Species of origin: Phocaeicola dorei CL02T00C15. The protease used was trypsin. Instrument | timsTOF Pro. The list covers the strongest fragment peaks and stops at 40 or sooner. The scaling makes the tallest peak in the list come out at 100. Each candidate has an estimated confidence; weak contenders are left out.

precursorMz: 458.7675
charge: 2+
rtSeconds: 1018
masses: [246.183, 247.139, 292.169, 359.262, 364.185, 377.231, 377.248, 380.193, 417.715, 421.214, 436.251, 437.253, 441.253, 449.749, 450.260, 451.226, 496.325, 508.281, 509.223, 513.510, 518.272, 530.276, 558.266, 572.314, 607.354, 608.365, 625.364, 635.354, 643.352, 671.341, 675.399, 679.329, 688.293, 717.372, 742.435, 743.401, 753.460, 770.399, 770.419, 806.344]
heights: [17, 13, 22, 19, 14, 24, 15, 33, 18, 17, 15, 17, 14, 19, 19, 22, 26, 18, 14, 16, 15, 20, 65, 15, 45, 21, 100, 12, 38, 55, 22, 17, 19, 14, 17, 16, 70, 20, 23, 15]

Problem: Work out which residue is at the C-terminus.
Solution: That is lysine (K).

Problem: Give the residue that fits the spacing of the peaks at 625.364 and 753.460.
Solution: They sit 128.096 apart, and that matches lysine (K) (residue mass 128.095).

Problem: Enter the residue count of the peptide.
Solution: Number of residues: 7.

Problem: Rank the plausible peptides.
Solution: YKEHIVK
Posterior probability: 99%

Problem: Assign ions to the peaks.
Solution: y2 at 246.183, b2 at 292.169, y3 at 359.262, y6 2+ at 377.231, int. EHI at 380.193, b3 at 421.214, prec-NH3 2+ at 450.260, y4 at 496.325, b4 at 558.266, y5-H2O at 607.354, y5 at 625.364, a5 at 643.352, b5 at 671.341, y6 at 753.460, b6 at 770.419

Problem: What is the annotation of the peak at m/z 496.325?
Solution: m/z 496.325 corresponds to y4, i.e. the last 4 residues (HIVK), charge 1+.